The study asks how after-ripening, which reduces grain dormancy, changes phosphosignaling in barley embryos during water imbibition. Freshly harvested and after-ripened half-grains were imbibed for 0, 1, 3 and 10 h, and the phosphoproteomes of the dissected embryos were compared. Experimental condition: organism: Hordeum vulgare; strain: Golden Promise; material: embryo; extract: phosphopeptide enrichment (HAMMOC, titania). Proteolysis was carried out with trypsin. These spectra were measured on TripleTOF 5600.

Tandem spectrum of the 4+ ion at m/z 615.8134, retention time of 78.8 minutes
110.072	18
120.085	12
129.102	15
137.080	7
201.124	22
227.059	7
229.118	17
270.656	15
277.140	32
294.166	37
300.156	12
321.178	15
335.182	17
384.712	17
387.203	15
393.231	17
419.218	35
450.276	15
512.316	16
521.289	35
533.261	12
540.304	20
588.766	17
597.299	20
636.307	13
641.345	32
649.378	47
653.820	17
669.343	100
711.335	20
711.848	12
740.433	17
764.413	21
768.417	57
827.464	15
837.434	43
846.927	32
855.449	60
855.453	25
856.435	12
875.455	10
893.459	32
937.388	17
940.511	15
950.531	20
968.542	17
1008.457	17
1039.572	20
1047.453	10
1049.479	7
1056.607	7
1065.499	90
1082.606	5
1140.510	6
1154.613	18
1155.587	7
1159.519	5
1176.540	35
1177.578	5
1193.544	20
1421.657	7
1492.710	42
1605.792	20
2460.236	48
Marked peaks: 450.28 [y3]; 649.38 [y5]; 764.41 [y6]; 893.46 [y7]; 1008.46 [y8]; 1065.50 [y9]; 533.26 [y9^2]; 1193.54 [y10]; 653.82 [y11^2]; 1421.66 [y12]; 711.34 [y12^2]; 1492.71 [y13]; 1605.79 [y14]; 846.93 [y15^2]; 294.17 [b2]; 393.23 [b3]; 540.30 [b4]; 270.66 [b4^2]; 669.34 [b5]; 335.18 [b5^2]; 768.42 [b6]; 384.71 [b6^2]; 855.45 [b7]; 968.54 [b8]; 1039.57 [b9]; 1154.61 [b10]; 129.10 [y1-H2O]; 1176.54 [y10-NH3]; 588.77 [y10-NH3^2]; 277.14 [b2-NH3]; 837.43 [b7-H2O]; 419.22 [b7-H2O^2]; 950.53 [b8-H2O]; 2460.24 [p]; 201.12 [internal SL]; 229.12 [internal EV]; 300.16 [internal LAD]; 110.07 [immonium H]
Assignment: HRVFEVSLADLQGDEDQAFRK
Conf.: 0.99
Other possibilities: -
Modifications: none
Calculated monoisotopic mass: 2459.2193 Da
Error: +2.1 ppm
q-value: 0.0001
Residues whose order the peaks leave open: H1-R2, Q17-A18, F19-K21